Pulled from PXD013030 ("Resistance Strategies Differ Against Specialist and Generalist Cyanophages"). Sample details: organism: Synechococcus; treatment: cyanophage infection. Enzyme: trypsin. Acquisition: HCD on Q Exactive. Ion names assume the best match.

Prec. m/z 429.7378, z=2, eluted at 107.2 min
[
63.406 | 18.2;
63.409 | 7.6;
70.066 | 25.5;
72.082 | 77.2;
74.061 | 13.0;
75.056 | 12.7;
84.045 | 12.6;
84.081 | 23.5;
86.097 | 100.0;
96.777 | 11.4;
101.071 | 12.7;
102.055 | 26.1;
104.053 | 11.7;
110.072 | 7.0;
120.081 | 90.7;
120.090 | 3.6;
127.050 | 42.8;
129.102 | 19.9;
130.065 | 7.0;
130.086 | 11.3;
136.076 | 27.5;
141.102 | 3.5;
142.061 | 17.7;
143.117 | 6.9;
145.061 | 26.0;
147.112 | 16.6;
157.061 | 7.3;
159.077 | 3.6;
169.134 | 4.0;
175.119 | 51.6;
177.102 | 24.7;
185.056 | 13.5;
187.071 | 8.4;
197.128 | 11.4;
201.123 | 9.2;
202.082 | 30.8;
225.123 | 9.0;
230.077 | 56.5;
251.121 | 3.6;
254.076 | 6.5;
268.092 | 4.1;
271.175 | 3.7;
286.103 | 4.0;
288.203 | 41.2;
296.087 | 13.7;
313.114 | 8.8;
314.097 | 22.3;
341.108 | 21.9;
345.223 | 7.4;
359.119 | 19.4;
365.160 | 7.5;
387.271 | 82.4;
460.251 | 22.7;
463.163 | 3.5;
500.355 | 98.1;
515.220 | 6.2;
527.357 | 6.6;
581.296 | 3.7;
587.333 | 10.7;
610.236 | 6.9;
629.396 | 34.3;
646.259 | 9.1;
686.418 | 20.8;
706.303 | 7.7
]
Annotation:
- y_1, 175.119
- y_2, 288.203
- y_3, 387.271
- y_4, 500.355
- y_5, 629.396
- y_6, 686.418
- b_2, 230.077
- b_3, 359.119
- y_2-NH3, 271.175
- b_3-H2O, 341.108
- a_1, 145.061
- a_2, 202.082
- internal GE-CO, 159.077
- internal GE, 187.071
- V immonium, 72.082
- E-H2O immonium, 84.045
- L/I immonium, 86.097
- E immonium, 102.055
First choice: [+57.0215]-DGEIVLR, 70% or D[+57.0215]GEIVLR, 20%
The peaks do not settle the modification site.